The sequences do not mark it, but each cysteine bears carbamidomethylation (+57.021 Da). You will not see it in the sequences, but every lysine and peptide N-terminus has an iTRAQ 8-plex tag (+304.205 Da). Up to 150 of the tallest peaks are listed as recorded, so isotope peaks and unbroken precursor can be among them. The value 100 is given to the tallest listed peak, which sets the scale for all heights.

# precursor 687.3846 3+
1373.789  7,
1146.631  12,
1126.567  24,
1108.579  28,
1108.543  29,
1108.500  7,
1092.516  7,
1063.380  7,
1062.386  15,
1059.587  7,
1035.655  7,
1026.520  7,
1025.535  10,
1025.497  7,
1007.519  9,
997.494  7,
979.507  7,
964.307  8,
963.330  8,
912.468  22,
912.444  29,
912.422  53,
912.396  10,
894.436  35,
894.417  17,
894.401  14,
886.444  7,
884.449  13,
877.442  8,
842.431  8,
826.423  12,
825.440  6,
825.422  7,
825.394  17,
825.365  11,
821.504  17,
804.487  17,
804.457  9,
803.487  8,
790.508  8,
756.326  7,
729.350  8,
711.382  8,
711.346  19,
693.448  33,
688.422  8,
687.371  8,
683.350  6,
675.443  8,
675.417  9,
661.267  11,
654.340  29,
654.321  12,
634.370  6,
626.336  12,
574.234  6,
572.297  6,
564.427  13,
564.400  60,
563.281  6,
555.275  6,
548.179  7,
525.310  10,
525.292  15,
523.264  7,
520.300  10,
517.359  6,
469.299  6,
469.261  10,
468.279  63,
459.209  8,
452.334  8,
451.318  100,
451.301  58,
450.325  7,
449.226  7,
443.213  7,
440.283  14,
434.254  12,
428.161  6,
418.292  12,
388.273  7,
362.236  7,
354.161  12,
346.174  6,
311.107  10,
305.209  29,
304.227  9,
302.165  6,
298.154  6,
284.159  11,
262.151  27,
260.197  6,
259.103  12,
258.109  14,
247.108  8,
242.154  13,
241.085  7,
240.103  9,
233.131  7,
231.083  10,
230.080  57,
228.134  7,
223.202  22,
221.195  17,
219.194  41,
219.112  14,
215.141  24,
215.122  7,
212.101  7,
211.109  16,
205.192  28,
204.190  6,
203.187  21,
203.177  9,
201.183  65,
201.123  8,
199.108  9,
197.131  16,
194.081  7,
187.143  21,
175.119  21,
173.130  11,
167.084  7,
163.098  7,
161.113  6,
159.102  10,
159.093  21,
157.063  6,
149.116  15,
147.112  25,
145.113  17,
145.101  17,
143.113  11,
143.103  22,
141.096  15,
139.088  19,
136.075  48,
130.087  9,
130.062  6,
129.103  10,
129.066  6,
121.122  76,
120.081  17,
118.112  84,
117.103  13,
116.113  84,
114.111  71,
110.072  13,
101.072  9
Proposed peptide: YGEGNSLTLQELK, firm, 99%
Molecular formula: C77[13C]14H150N22[15N]2O29; Precursor mass error: -4.4 ppm; Intensity explained: 37%; Cleavages seen: 11 of 12; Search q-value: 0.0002; Protein match: Metal cation symporter ZIP14 (SLC39A14, A0ABI7ZSG1); Organism: Felis catus; Measured neutral mass: 2059.132 Da; Residues the ladder does not order: G4-N5
Fragment assignments: imm Q 101.07, tag reporter 114.11, tag reporter 116.11, tag reporter 117.10, tag reporter 118.11, tag reporter 121.12, imm Y 136.08, int GNS 259.10, a1 440.28, y1 451.32, b1 468.28, b2 525.29, y2 564.40, a3 626.34, b3 654.34, y3-H2O 675.44, y3 693.45, y4-H2O 803.49, y4-NH3 804.49, y4 821.50, b5 825.39, b6-H2O 894.42, b6 912.44, b7-H2O 1007.52, b7 1025.54, y6 1035.66, b8-H2O 1108.54, b8 1126.57

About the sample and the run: The biological material was derived from Felis catus. Recorded for this sample: time: 7 days post-infection. Proteolysis: trypsin. The peptides were measured on TripleTOF 5600.